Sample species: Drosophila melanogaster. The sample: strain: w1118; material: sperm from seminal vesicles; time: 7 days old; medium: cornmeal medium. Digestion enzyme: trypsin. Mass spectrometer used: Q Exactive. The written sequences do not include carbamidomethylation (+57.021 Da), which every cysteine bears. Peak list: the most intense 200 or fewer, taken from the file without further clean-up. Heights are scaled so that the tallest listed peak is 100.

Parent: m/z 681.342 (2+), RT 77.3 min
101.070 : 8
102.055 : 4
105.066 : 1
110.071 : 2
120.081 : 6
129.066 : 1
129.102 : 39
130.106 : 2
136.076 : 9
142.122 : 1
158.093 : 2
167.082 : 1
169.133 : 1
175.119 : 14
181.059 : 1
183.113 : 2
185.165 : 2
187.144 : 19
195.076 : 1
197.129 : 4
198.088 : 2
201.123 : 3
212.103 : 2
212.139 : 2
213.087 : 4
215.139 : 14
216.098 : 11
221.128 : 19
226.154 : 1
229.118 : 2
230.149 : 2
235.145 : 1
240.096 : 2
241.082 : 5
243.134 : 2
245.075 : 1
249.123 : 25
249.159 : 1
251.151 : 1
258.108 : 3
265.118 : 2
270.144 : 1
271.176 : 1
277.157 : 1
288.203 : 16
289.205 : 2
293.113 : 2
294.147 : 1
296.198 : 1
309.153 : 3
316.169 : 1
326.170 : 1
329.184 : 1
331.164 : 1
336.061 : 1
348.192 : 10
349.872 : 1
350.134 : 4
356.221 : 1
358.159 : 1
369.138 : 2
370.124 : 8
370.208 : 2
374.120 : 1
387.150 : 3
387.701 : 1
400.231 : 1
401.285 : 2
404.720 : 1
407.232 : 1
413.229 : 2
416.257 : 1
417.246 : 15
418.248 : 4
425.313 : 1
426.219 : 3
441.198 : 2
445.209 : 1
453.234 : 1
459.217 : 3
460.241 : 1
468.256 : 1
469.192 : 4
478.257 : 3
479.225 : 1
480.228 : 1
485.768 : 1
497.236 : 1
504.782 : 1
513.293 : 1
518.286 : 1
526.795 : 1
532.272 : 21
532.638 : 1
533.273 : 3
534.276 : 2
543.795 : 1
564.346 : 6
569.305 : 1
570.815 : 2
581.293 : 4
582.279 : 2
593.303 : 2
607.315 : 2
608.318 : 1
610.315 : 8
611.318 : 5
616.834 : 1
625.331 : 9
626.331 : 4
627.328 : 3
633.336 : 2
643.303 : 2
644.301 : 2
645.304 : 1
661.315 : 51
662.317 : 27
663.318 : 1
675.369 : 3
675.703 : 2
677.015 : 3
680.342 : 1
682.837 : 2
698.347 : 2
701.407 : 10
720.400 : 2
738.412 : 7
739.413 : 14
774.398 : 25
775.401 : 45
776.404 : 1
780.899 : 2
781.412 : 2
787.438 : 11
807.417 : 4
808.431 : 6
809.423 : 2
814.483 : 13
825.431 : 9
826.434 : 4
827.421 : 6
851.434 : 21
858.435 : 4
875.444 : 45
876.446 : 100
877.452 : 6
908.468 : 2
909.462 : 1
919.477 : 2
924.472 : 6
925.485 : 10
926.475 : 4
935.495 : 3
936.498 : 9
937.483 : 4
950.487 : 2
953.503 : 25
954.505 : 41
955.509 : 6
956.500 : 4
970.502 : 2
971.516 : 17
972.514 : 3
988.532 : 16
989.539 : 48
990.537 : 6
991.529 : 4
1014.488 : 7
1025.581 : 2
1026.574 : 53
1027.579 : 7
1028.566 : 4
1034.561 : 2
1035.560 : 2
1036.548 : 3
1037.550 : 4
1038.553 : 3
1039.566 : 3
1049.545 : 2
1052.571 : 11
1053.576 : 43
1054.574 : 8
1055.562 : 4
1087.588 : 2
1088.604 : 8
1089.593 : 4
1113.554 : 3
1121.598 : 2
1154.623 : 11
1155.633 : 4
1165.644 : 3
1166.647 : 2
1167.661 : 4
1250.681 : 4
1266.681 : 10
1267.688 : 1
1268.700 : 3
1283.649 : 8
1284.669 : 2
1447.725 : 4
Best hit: TFVYPFAELM[+15.9949]K
How sure: fairly confident
Alternative assignments: none
Modifications: oxidation on M10; Explained intensity: 13%; Backbone bonds with an ion: 6 of 10; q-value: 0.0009; From protein: Dynein heavy chain at 62B (Dhc62B, Q7KVA7); Precursor neutral mass: 1360.669 Da; Stretches of unproven order: T1-F2, P5-F6, A7-E8, M10-K11
Marked peaks: 294.147 y2, 407.232 y3, 607.315 y5, 851.434 y7, 426.219 y7^2, 1014.488 y8, 1113.554 y9, 249.123 b2, 348.192 b3, 129.102 y1-18, 230.149 y2-64, 787.438 y7-64, 221.128 a2, 102.055 imm(E), 120.081 imm(F), 136.076 imm(Y), 130.106 y1-18+i, 608.318 y5+i
Probable co-eluting peptide: KPPNSTISQVLTIEDELR [z=3] - 175.119 y1, 226.154 b2, 288.203 y2, 417.246 y3, 532.272 y4, 625.331 b6, 661.315 y5, 738.412 b7, 774.398 y6, 875.444 y7, 953.503 b9, 988.532 y8, 1052.571 b10